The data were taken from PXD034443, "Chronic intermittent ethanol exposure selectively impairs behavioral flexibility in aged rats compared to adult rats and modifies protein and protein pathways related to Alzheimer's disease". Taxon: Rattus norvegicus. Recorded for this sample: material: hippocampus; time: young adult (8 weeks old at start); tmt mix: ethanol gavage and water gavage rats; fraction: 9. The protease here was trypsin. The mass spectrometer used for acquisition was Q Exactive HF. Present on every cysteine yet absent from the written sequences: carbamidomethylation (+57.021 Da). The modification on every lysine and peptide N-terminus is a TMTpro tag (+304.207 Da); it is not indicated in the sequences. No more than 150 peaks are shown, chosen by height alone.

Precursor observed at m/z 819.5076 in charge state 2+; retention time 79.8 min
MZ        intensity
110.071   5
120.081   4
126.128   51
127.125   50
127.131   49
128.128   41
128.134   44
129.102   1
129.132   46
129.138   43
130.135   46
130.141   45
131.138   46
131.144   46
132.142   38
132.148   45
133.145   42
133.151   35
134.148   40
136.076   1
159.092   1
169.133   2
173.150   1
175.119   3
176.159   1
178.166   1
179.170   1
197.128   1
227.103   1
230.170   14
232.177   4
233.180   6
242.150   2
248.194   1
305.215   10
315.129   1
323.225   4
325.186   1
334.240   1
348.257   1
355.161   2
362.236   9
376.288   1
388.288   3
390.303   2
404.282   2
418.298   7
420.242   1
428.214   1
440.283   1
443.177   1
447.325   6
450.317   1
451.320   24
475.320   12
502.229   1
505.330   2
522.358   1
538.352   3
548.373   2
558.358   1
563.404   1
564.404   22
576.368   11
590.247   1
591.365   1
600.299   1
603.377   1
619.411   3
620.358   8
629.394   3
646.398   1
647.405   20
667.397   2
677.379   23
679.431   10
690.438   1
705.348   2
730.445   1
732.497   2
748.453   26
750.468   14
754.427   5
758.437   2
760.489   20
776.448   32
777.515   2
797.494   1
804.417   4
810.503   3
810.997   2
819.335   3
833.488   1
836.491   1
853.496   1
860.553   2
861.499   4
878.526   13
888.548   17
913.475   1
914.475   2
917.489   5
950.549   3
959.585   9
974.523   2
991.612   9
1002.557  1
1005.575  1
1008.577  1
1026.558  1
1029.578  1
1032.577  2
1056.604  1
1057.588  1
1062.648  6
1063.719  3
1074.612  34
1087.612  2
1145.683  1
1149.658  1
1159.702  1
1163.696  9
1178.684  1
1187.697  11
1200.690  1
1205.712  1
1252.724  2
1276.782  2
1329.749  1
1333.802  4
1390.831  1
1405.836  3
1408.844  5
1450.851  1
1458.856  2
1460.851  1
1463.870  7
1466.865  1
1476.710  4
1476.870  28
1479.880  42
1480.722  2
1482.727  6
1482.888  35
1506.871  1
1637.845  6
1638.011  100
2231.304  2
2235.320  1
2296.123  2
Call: GITALQADIK 99%
Mods: only the fixed ones; Theoretical neutral mass: 1637.0009 Da; Intensity explained: 74%; Cleavages seen: 9 of 9; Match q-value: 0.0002; Order not shown by the fragments: none
Peaks accounted for: 451.320 -> y1, 564.404 -> y2, 679.431 -> y3, 750.468 -> y4, 878.526 -> y5, 991.612 -> y6, 1062.648 -> y7, 1163.696 -> y8, 1276.782 -> y9, 362.236 -> b1, 475.320 -> b2, 576.368 -> b3, 647.405 -> b4, 760.489 -> b5, 888.548 -> b6, 959.585 -> b7, 1074.612 -> b8, 1187.697 -> b9, 861.499 -> y5-NH3, 1145.683 -> y8-H2O, 558.358 -> b3-H2O, 629.394 -> b4-H2O, 1056.604 -> b8-H2O, 1057.588 -> b8-NH3, 334.240 -> a1, 447.325 -> a2, 548.373 -> a3, 619.411 -> a4, 732.497 -> a5, 860.553 -> a6, 1159.702 -> a9, 810.503 -> parent-H2O 2+, 1638.011 -> parent, 315.129 -> QAD internal, 428.214 -> LQAD internal, 305.215 -> cleaved tag, 126.128 -> reporter ion, 127.125 -> reporter ion, 127.131 -> reporter ion, 128.128 -> reporter ion, 128.134 -> reporter ion, 129.132 -> reporter ion, 129.138 -> reporter ion, 130.135 -> reporter ion, 130.141 -> reporter ion, 131.138 -> reporter ion, 131.144 -> reporter ion, 132.142 -> reporter ion, 132.148 -> reporter ion, 133.145 -> reporter ion, 133.151 -> reporter ion, 134.148 -> reporter ion
Probably co-isolated: DNNGVIGLLEPM(ox)KK (3+, m/z 819.48): 705.348 -> b4, 804.417 -> b5, 974.523 -> b7, 1087.612 -> b8, 1200.690 -> b9